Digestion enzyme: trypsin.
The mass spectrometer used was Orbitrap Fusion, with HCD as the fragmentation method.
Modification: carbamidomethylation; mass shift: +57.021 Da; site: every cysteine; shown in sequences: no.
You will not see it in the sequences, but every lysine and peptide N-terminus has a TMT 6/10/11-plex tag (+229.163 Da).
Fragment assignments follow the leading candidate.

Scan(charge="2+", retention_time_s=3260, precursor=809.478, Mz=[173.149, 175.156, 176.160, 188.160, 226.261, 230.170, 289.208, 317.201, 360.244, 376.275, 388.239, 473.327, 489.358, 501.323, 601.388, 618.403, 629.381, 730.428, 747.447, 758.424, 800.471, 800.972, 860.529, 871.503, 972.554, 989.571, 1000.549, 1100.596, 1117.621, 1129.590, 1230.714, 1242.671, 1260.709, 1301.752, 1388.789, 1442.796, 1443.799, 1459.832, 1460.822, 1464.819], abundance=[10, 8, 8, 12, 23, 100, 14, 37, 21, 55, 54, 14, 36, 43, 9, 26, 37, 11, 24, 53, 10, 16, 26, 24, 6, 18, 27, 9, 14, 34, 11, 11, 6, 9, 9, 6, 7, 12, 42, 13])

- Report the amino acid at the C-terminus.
  K, that is, lysine.

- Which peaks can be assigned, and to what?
  230.170 cleaved tag | 376.275 y1 | 388.239 b2 | 758.424 b5 | 501.323 b3 | 317.201 b1 | 629.381 b4 | 489.358 y2 | 1129.590 b8 | 1000.549 b7 | 860.529 y5 | 618.403 y3 | 747.447 y4 | 871.503 b6 | 360.244 a2 | 989.571 y6 | 800.972 prec-H2O 2+ iso1 | 289.208 a1 | 1117.621 y7 | 473.327 a3 | 1230.714 y8 | 1242.671 b9 | 730.428 a5 | 800.471 prec-H2O 2+ | 601.388 a4 | 1301.752 y9 | 1100.596 y7-NH3 | 972.554 a7

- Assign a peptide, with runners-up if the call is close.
  SALQELEELK
Confidence: secure

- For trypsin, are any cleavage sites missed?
  There are none.

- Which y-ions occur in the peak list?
  y1, y2, y3, y4, y5, y6, y7, y8 and y9.

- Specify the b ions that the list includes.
  b1, b2, b3, b4, b5, b6, b7, b8 and b9.